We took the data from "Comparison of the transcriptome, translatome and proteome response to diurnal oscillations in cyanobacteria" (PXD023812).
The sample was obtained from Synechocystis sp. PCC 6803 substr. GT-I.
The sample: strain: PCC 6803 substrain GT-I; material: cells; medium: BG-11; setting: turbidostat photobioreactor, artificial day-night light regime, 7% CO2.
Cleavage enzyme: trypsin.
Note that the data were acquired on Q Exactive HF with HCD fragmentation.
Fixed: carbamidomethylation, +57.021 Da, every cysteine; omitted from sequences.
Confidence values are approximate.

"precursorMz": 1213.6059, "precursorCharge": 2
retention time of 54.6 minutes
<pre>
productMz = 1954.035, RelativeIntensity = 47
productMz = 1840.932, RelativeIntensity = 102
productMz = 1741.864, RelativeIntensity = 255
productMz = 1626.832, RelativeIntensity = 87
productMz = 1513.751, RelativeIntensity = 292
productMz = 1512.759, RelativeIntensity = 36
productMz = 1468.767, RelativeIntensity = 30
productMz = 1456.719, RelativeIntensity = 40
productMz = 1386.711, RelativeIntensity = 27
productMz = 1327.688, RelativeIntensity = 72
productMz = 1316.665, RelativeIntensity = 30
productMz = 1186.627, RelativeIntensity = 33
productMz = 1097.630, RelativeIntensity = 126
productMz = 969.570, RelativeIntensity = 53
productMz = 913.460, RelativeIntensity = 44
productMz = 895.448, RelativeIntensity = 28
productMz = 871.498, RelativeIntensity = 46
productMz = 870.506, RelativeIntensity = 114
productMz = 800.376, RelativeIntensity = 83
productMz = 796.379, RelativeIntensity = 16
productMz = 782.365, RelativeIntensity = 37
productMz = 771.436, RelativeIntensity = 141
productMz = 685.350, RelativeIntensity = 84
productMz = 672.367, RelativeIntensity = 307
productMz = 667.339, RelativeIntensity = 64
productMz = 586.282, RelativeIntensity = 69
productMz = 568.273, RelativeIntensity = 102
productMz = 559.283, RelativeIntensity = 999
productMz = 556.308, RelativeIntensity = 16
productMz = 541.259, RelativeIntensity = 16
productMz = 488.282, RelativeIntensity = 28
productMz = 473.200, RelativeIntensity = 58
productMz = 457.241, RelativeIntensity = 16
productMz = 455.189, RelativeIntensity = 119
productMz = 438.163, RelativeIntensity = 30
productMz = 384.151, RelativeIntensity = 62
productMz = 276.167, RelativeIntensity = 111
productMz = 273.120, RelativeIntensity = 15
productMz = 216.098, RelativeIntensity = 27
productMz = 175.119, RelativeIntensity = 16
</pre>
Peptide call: EGSQALVDIGEDN[+0.9840]QVVVIPGETR
Reliability: confident
Modified residues: deamidation on N13
Monoisotopic mass: 2425.1973 Da
Error: -0.0 ppm
Explained intensity: 92%
Cleavages seen: 15 of 22
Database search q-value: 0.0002
Protein match: ATP-dependent Clp protease regulatory subunit (clpC, Q55662)
Residues: 791-813
Taxon: Synechocystis sp.
Precursor neutral mass: 2425.197 Da
Order taken from the database: E1-A5, D12-N13, P19-E21
Peaks accounted for:
y1 175.119
y2 276.167
y5 559.283
y6 672.367
y7 771.436
y8 870.506
y9 969.570
y10 1097.630
y12 1327.688
y13 1456.719
y14 1513.751
y15 1626.832
y16 1741.864
y17 1840.932
y18 1954.035
b5 473.200
b6 586.282
b7 685.350
b8 800.376
b9 913.460
b4-H2O 384.151
b5-H2O 455.189
b6-H2O 568.273
b7-H2O 667.339
b8-H2O 782.365
b9-H2O 895.448
int SQ 216.098
int GSQ 273.120